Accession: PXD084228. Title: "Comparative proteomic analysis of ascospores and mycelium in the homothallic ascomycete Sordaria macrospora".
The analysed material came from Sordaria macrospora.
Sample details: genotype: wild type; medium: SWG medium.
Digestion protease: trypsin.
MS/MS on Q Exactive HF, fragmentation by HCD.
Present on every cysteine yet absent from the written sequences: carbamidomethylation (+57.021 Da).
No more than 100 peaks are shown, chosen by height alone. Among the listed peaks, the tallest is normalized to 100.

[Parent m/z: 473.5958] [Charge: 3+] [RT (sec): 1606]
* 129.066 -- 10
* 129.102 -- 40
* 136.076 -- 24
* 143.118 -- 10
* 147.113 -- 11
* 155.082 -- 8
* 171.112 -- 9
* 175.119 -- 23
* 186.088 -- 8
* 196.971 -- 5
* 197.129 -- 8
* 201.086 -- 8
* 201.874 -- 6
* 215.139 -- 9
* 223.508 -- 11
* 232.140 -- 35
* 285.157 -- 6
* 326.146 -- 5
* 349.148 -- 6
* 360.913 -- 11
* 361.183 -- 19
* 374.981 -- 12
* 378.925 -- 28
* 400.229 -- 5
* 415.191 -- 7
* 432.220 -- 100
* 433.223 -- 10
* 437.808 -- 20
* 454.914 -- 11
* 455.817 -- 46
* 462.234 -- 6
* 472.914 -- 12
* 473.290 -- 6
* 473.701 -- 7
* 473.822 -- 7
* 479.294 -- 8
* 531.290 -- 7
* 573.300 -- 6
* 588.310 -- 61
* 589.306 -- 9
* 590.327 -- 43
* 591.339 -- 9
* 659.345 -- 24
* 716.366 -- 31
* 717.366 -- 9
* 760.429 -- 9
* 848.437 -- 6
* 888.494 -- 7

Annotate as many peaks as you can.
175.119 (y_1+ +R); 232.140 (y_2+ +G); 361.183 (y_3+ +E); 432.220 (y_4+ +A); 531.290 (y_5+ +V); 588.310 (y_6+ +G); 659.345 (y_7+ +A); 716.366 (y_8+ +G); 589.306 (y_12++); 590.327 (b_5+); 760.429 (b_7+ +IG); 888.494 (b_9+ +AG); 415.191 (y_4-NH3+); 573.300 (b_5-NH3+); 129.066 (int. GA); 143.118 (int. IG-CO); 171.112 (int. IG); 186.088 (int. GQ); 201.086 (int. AE); 285.157 (int. GAGV); 349.148 (int. YGQ); 462.234 (int. LYGQ); 136.076 (immonium Y); 433.223 (y_4+ iso1); 717.366 (y_8+ iso1)

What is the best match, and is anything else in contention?
KLYGQIGAGVAEGR 0.99